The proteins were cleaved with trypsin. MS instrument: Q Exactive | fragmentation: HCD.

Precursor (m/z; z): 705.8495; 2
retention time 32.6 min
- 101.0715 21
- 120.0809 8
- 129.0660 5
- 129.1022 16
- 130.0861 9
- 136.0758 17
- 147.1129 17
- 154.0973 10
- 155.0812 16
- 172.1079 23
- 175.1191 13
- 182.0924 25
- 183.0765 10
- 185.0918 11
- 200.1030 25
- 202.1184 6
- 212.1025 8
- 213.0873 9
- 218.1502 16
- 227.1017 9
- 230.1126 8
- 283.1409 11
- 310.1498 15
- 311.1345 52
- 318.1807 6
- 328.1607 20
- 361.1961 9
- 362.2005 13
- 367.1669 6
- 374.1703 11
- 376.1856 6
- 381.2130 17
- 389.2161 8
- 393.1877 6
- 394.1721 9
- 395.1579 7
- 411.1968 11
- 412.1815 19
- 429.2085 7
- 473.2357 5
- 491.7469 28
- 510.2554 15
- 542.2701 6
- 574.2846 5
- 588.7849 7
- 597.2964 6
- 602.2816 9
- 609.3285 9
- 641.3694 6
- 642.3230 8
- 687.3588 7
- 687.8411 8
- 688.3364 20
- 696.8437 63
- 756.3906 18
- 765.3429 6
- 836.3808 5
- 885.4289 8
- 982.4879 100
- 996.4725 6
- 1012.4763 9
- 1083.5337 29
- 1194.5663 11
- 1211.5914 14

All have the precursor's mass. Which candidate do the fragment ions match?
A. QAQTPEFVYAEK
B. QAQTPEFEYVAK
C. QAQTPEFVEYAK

Selected: C, QAQTPEFVEYAK. Number of matched b and y ions: 13 for A, 13 for B and 15 for C.

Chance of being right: 99%
Assigned peaks:
y8	982.4879
parent-H2O++	696.8437
b3-NH3	311.1345
y9	1083.5337
y8++	491.7469
b2	200.1030
b2-H2O	182.0924
a2	172.1079
a1	101.0715
b3	328.1607
b4-NH3	412.1815
y6	756.3906
y1	147.1129
Y immonium	136.0758
y3	381.2130
y1-H2O	129.1022
y2	218.1502
y4	510.2554
b3-H2O	310.1498
y10	1211.5914
b4-H2O	411.1968
y10-NH3	1194.5663
PEF internal	374.1703
b2-NH3	183.0765
PEFVE internal	602.2816
y5	609.3285
PE internal	227.1017
y1-NH3	130.0861
b9-H2O	1012.4763
QT-H2O internal	212.1025
QT internal	230.1126
F immonium	120.0809
y7	885.4289
b4	429.2085
EFV internal	376.1856
PEFVEY internal	765.3429
y9++	542.2701
QT-CO internal	202.1184
y10-H2O++	597.2964
PEFV internal	473.2357